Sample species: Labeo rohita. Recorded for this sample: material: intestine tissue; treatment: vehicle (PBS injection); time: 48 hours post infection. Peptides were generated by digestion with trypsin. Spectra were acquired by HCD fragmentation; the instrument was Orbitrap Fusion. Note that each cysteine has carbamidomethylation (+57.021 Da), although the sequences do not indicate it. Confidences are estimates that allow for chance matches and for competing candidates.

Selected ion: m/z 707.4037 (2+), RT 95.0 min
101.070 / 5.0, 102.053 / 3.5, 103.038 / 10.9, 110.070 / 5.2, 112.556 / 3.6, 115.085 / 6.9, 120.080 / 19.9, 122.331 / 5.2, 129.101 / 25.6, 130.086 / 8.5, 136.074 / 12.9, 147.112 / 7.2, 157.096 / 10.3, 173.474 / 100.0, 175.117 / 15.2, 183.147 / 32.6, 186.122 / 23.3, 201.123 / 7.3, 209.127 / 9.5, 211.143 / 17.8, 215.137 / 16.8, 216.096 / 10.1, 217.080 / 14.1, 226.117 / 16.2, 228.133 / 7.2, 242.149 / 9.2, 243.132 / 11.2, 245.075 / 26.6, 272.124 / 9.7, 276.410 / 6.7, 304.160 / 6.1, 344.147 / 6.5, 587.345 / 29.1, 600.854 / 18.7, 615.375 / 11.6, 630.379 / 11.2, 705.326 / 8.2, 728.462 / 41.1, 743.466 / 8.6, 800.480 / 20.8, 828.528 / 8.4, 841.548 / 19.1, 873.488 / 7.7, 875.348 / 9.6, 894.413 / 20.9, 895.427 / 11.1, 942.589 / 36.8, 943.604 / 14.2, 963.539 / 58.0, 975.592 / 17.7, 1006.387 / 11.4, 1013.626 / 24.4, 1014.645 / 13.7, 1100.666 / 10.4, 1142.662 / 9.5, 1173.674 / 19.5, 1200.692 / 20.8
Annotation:
| m/z | ion |
|---|---|
| 102.053 | E immonium |
| 129.101 | a2 |
| 157.096 | b2 |
| 175.117 | y1 |
| 272.124 | b3 |
| 615.375 | y5 |
| 728.462 | y6 |
| 841.548 | y7 |
| 942.589 | y8 |
| 1013.626 | y9 |
| 1142.662 | y10 |
ID: GVDEATIIEVLVR [high]
Molecular formula: C62H108N16O21; Monoisotopic mass: 1412.7875 Da; Cleavages seen: 8 of 12; Neutral mass: 1412.793 Da